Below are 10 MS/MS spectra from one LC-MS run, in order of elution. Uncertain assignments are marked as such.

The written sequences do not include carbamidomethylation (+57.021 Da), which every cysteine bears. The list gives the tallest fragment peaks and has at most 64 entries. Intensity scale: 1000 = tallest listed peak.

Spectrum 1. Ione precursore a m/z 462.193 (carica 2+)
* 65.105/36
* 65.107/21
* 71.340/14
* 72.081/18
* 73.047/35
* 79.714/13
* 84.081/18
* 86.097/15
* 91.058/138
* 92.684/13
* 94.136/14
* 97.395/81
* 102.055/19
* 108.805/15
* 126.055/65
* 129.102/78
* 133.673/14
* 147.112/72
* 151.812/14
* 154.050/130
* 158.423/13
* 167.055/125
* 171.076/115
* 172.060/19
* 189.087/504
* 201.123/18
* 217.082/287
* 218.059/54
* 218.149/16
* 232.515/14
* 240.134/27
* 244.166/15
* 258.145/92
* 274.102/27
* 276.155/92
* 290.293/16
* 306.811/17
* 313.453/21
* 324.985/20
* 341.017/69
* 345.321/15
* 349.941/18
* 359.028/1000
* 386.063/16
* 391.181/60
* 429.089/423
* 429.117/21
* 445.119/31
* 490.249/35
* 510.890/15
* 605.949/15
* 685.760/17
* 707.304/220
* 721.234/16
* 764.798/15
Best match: SEGCVDEK
Reliability: highly likely, 90%
Peaks accounted for:
  72.08 imm V
  84.08 imm K-17
  102.06 imm E
  129.10 y1-18
  147.11 y1
  189.09 a2
  217.08 b2
  258.15 y2-18
  274.10 b3
  276.16 y2
  391.18 y3
  490.25 y4
  707.30 y6

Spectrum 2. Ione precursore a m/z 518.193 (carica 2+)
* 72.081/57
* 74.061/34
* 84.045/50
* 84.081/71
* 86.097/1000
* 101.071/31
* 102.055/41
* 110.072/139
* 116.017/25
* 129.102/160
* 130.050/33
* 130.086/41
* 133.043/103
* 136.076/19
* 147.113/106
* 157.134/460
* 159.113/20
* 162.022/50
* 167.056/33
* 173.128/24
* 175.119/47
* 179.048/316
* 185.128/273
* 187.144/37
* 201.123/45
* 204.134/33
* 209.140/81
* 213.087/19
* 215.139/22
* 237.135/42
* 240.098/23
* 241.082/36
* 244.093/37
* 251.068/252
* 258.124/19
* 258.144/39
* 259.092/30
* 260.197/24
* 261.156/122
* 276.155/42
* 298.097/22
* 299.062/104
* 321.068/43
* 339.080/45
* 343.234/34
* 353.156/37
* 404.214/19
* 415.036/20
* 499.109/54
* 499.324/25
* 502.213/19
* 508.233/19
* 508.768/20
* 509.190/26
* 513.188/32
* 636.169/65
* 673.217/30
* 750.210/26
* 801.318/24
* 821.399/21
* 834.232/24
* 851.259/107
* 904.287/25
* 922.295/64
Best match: unassigned

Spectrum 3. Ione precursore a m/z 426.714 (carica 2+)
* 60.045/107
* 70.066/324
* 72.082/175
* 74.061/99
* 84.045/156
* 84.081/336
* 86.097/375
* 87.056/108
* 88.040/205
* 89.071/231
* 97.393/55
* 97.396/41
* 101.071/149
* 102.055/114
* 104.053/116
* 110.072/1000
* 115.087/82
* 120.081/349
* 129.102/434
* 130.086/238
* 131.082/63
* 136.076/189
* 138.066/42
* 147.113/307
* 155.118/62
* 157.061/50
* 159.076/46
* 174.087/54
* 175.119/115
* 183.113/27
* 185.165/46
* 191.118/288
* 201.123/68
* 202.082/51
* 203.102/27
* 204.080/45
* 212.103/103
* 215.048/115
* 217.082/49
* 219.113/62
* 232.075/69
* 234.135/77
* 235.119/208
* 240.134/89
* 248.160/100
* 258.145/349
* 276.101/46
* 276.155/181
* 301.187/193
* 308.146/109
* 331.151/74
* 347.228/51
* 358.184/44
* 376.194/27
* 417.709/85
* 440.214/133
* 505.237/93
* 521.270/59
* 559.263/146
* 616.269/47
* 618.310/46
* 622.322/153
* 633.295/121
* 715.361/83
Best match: no reliable match

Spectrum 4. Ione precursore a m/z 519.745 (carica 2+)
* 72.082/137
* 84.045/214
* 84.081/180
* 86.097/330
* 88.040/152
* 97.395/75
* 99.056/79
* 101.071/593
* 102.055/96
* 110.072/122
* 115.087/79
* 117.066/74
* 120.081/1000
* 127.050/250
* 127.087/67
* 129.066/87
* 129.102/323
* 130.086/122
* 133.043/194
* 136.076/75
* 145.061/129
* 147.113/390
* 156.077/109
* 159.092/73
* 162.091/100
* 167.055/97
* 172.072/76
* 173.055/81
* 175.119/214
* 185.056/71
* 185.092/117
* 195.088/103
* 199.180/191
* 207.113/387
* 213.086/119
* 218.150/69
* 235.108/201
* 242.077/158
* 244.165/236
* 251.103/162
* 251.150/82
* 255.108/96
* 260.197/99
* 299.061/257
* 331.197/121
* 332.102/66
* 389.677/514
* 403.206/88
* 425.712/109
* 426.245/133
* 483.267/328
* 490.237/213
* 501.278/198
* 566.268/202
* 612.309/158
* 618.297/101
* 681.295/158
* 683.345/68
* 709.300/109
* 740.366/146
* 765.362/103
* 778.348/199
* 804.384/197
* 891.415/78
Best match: FSSNNEAAAK
Reliability: about even, 55%
Peaks accounted for:
  84.05 imm E-18
  84.08 imm K-17
  102.06 imm E
  120.08 imm F
  129.10 y1-18
  130.09 y1-17
  147.11 y1
  207.11 a2
  218.15 y2
  235.11 b2
  804.38 y8
  891.42 y9

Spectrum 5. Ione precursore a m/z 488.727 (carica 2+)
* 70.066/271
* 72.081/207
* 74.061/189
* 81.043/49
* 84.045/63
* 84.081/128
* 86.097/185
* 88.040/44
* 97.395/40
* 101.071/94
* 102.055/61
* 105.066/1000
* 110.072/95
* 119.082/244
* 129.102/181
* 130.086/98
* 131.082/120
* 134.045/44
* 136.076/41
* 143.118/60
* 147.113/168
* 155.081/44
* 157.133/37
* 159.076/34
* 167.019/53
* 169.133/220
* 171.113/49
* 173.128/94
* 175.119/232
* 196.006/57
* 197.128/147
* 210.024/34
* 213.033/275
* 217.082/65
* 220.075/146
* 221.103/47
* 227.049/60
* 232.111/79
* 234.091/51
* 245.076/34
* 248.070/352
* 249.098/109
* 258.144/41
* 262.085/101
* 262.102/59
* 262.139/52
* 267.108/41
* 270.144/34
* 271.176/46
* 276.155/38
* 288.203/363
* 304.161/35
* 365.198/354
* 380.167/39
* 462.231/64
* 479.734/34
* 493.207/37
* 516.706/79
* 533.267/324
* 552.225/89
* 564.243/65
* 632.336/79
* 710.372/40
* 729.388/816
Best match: SCPVATGER
Reliability: highly likely, 85%
Peaks accounted for:
  70.07 imm P
  72.08 imm V
  74.06 imm T
  84.05 imm E-18
  102.06 imm E
  175.12 y1
  220.08 a2
  248.07 b2
  304.16 y2
  365.20 y7^2
  462.23 y4
  533.27 y5
  632.34 y6
  729.39 y7

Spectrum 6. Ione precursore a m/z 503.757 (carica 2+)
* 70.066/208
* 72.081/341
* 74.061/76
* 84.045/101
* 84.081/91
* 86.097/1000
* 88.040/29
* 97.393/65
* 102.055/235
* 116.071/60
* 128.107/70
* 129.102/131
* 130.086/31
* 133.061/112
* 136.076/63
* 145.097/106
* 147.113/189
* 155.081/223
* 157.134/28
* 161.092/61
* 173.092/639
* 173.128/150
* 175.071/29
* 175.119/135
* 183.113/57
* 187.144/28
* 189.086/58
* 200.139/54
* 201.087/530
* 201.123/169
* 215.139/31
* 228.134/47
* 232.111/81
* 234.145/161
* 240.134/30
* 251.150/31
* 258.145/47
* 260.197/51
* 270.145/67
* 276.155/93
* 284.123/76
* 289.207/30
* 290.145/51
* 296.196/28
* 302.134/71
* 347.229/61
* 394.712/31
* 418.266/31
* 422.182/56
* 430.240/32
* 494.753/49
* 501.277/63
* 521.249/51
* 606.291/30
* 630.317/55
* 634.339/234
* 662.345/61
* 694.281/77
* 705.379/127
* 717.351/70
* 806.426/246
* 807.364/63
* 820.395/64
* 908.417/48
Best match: AETAESALSK
Reliability: highly likely, 95%
Peaks accounted for:
  74.06 imm T
  84.05 imm E-18
  84.08 imm K-17
  86.10 imm L/I
  102.06 imm E
  129.10 y1-18
  130.09 y1-17
  147.11 y1
  173.09 a2
  173.13 int LS-28
  183.11 int LS-18
  201.09 b2
  201.12 int LS
  234.15 y2
  284.12 b3-18
  302.13 b3
  347.23 y3
  394.71 y8-18^2
  418.27 y4
  494.75 parent-18^2
  634.34 y6
  705.38 y7
  806.43 y8

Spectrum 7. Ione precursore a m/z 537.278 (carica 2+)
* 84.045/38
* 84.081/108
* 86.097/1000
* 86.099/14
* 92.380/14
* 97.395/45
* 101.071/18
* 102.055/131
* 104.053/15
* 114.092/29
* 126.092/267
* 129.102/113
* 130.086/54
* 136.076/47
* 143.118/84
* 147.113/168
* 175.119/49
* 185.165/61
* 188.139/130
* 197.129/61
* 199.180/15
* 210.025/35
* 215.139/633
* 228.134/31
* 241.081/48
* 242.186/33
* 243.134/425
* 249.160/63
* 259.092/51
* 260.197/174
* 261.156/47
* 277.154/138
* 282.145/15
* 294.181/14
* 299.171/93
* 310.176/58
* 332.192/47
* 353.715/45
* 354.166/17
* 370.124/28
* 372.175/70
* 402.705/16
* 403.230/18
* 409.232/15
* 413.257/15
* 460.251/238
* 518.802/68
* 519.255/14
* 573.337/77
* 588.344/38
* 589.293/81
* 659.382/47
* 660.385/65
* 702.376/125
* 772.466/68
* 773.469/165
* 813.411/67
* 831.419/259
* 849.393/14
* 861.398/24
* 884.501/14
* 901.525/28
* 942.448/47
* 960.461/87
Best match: IEEELGANAK
Reliability: highly likely, 90%
Peaks accounted for:
  84.05 imm E-18
  84.08 imm K-17
  86.10 imm L/I
  102.06 imm E
  129.10 y1-18
  130.09 y1-17
  147.11 y1
  215.14 a2
  241.08 int EE-18
  243.13 b2
  259.09 int EE
  332.19 y3
  354.17 b3-18
  372.18 b3
  403.23 y4
  460.25 y5
  573.34 y6
  702.38 y7
  813.41 y8-18
  831.42 y8
  942.45 y9-18
  960.46 y9

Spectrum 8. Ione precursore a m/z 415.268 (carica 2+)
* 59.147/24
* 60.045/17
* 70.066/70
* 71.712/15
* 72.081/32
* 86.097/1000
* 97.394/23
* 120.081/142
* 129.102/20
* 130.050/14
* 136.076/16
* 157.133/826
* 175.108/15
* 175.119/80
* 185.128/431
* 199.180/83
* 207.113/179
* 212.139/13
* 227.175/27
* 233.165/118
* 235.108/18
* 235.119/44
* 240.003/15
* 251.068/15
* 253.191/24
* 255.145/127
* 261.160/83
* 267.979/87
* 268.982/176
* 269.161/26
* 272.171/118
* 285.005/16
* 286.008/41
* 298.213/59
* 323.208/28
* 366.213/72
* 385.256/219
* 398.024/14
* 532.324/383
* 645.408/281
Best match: ALLFLPR
Reliability: more likely than not, 75%
Peaks accounted for:
  70.07 imm P
  86.10 imm L/I
  120.08 imm F
  157.13 a2
  175.12 y1
  185.13 b2
  199.18 int LL-28
  227.18 int LL
  233.17 int LF-28
  255.15 y2-17
  261.16 int LF
  272.17 y2
  298.21 b3
  323.21 y5^2
  385.26 y3
  532.32 y4
  645.41 y5

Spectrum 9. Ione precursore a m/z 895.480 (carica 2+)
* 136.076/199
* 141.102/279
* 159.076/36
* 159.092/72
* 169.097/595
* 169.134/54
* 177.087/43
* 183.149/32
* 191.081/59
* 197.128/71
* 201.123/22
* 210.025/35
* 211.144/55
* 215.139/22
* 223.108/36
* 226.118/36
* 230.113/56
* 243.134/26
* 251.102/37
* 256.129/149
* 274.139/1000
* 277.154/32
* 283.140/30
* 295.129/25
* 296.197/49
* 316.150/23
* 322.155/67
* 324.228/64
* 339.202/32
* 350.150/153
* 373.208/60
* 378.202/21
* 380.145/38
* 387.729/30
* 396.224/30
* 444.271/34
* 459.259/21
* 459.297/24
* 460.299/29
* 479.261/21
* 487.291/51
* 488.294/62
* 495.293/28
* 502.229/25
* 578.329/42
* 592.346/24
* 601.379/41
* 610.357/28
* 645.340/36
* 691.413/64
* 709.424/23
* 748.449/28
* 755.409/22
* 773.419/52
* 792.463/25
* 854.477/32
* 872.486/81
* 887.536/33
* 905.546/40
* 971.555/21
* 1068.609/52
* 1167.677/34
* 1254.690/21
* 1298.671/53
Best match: no confident match

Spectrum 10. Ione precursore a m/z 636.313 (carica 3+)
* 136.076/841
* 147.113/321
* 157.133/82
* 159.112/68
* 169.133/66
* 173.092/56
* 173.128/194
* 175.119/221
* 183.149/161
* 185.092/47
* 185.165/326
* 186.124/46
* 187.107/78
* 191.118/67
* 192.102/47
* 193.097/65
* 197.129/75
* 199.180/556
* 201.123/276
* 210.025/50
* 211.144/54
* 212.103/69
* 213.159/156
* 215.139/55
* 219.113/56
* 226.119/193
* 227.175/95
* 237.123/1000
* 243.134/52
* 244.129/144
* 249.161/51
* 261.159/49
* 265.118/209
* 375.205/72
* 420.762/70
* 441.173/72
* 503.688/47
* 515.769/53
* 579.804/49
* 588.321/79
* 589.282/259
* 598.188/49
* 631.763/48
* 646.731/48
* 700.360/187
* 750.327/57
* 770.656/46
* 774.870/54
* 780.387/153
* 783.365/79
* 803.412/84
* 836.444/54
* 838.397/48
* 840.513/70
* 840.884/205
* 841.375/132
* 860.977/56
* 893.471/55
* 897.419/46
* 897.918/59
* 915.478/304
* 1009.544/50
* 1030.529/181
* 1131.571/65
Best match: LLDSDTMTHLFELSER
Reliability: highly likely, 95%
Peaks accounted for:
  175.12 y1
  199.18 a2
  227.18 b2
  244.13 y4-17^2
  515.77 y8^2
  780.39 y6
  783.37 y13^2
  840.88 y14^2
  893.47 y7
  897.42 y15^2
  897.92 y15^2 M+1
  1030.53 y8
  1131.57 y9

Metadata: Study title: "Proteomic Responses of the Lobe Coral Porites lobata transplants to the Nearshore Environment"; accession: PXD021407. Derived from Porites lobata. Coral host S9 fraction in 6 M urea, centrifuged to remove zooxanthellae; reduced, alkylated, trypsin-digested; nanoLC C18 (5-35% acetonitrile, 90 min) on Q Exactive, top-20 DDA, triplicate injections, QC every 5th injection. Sample conditions: material: coral fragment; extract: host S9 post-mitochondrial protein fraction, tryptic digest. The sample was digested using trypsin. Instrument: Q Exactive, HCD.